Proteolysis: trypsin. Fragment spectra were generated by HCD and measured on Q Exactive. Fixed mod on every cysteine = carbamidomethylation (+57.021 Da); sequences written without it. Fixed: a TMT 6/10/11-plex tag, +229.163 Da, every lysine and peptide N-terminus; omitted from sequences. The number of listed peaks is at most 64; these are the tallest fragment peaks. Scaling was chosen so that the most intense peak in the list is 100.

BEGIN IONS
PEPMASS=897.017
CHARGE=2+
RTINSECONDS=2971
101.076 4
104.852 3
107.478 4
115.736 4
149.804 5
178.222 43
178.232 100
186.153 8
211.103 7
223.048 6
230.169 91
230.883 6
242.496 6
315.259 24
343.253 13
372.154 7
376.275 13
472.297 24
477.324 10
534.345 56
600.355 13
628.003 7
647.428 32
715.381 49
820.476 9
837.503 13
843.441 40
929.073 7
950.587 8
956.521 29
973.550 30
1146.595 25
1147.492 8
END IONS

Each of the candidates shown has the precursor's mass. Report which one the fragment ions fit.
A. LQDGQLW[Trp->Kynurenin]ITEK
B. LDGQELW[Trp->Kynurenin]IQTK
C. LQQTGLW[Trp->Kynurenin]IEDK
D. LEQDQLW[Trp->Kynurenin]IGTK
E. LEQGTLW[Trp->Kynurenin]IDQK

It is D, LEQDQLW[Trp->Kynurenin]IGTK.

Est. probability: 90%
Ion assignments:
230.169	intact tag
315.259	a1+
343.253	b1+
372.154	int QDQ
376.275	y1+
472.297	b2+
477.324	y2+
534.345	y3+
600.355	b3+
647.428	y4+
715.381	b4+
820.476	y5-NH3+
837.503	y5+
843.441	b5+
950.587	y6+
956.521	b6+
1146.595	b7+